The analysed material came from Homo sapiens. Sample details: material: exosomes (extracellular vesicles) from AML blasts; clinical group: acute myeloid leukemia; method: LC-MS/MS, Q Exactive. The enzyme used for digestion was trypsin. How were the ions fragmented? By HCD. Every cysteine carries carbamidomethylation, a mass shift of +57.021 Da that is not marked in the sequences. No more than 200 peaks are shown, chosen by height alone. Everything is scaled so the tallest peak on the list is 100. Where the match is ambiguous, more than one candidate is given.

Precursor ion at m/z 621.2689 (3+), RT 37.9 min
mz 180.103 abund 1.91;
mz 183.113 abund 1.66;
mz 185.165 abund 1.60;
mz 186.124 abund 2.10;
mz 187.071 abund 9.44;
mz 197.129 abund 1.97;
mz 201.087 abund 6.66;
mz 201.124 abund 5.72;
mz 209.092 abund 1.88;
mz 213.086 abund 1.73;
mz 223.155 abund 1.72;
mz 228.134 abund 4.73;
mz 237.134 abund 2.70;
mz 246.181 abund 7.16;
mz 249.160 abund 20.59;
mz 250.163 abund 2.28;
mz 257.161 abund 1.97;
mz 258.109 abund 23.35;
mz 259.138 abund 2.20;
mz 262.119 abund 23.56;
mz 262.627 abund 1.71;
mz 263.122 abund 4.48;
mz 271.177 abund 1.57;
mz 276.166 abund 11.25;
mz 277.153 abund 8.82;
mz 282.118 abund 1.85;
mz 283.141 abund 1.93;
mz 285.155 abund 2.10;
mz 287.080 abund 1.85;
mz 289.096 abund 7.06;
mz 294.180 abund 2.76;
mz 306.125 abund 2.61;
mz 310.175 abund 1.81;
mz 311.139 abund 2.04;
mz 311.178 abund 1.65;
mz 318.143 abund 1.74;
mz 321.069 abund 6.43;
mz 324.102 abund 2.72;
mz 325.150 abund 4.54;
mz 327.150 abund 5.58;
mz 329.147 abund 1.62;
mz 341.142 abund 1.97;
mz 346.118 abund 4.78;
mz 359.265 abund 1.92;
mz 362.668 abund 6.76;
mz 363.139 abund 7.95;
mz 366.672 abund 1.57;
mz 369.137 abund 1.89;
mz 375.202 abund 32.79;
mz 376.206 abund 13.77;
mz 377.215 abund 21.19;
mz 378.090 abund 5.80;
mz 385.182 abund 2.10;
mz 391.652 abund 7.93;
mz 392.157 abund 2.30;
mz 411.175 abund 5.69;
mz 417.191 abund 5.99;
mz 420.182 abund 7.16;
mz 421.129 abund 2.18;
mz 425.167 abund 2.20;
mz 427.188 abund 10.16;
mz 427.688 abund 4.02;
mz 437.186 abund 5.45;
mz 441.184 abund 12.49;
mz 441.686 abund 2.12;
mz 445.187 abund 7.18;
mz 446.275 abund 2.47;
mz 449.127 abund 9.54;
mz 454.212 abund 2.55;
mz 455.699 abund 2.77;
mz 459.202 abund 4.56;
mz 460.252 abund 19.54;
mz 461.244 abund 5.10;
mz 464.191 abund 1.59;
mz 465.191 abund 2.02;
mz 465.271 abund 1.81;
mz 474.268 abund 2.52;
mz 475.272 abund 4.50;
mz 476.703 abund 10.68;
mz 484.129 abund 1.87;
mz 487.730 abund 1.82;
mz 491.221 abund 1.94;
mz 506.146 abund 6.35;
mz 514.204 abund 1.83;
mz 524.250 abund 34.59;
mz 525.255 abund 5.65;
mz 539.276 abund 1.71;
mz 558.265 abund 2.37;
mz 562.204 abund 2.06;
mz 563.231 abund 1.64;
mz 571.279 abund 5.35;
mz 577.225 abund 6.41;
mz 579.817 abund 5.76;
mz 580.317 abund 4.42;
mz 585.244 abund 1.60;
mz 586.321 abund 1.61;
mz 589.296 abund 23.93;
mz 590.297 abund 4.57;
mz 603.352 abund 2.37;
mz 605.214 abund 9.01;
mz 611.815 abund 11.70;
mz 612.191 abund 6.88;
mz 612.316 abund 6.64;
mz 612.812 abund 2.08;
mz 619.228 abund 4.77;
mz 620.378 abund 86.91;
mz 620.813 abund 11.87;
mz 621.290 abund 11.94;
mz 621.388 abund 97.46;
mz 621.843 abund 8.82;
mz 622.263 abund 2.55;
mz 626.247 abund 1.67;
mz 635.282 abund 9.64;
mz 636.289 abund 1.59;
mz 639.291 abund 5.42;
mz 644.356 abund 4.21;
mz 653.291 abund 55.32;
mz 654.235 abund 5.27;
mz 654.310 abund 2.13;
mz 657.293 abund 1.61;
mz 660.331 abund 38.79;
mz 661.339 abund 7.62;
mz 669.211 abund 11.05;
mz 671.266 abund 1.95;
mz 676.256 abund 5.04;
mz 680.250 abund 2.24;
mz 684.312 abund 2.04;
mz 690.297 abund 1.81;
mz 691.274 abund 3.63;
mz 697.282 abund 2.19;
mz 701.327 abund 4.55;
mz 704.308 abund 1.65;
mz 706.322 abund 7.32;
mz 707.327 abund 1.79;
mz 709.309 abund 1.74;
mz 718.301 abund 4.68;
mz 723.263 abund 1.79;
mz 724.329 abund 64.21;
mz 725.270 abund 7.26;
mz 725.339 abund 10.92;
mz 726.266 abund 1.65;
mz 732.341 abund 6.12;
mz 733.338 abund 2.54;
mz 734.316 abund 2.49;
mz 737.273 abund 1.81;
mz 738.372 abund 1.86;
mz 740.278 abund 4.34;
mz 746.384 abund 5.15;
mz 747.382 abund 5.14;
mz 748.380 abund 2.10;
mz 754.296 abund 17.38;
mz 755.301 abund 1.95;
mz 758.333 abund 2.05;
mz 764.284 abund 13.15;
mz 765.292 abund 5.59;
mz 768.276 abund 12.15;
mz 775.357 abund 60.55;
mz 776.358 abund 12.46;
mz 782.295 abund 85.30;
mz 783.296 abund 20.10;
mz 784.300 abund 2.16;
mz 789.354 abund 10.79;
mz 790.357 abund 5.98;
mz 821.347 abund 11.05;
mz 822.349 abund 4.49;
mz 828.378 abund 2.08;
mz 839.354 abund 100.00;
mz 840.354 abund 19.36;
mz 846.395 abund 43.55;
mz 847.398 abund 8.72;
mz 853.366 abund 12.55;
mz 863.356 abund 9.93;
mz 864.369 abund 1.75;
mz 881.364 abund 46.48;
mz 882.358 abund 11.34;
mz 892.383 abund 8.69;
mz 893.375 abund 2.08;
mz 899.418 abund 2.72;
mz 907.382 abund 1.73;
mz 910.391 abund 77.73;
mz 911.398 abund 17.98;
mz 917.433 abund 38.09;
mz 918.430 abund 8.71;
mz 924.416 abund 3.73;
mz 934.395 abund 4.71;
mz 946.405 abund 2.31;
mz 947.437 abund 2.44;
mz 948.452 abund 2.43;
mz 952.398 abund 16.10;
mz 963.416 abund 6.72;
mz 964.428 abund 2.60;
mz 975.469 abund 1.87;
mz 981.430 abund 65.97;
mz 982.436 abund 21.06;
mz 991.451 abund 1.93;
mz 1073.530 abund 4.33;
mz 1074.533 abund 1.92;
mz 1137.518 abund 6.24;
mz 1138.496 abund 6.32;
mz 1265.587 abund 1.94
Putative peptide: IYCCGAGVAADAEM[+15.9949]TTR, 0.99
Monoisotopic mass: 1860.7805 Da
Precursor error: +2.4 ppm
Backbone bonds with an ion: 14 of 16
From protein: Proteasome subunit beta type-10 (PSMB10, P40306)
Fragment ions: y2 276.166, y3 377.215, y4 524.250, y4++ 262.627, y5 653.291, y5++ 327.150, y6 724.329, y6++ 362.668, y7 839.354, y7++ 420.182, y8 910.391, y8++ 455.699, y9 981.430, y9++ 491.221, y11 1137.518, y13 1265.587, b2 277.153, b3 437.186, b5 654.235, b6 725.270, b7 782.295, b8 881.364, b9 952.398, y2-NH3 259.138, y3-H2O++ 180.103, y4-CH4SO 460.252, y5-CH4SO 589.296, y5-H2O 635.282, y5-H2O++ 318.143, y6-CH4SO 660.331, y6-H2O 706.322, y7-CH4SO 775.357, y7-H2O 821.347, y7-H2O++ 411.175, y8-CH4SO 846.395, y8-H2O 892.383, y9-CH4SO 917.433, y9-H2O 963.416, y14-H2O++ 704.308, b7-H2O 764.284, b8-H2O 863.356, b9-H2O 934.395, a2 249.160, a6 697.282, a7 754.296, a8 853.366, int. AD 187.071, int. AE 201.087, int. AGV 228.134, int. AAD 258.109, int. GAGV 285.155, int. CGA 289.096, int. CC 321.069, int. YC 324.102, int. AADA 329.147, int. CGAG 346.118, int. CCG 378.090, int. CCGA 449.127, int. YCC 484.129, a2 13C 250.163, y4 13C 525.255, y5-CH4SO 13C 590.297, y5-H2O 13C 636.289, y6-CH4SO 13C 661.339, y6-H2O 13C 707.327, y6 13C 725.339, a7 13C 755.301, b7-H2O 13C 765.292, y7-CH4SO 13C 776.358, b7 13C 783.296, b7 13C2 784.300, y7-H2O 13C 822.349, y7 13C 840.354, y8-CH4SO 13C 847.398, y8 13C 911.398, y9-CH4SO 13C 918.430, y9-H2O 13C 964.428, y9 13C 982.436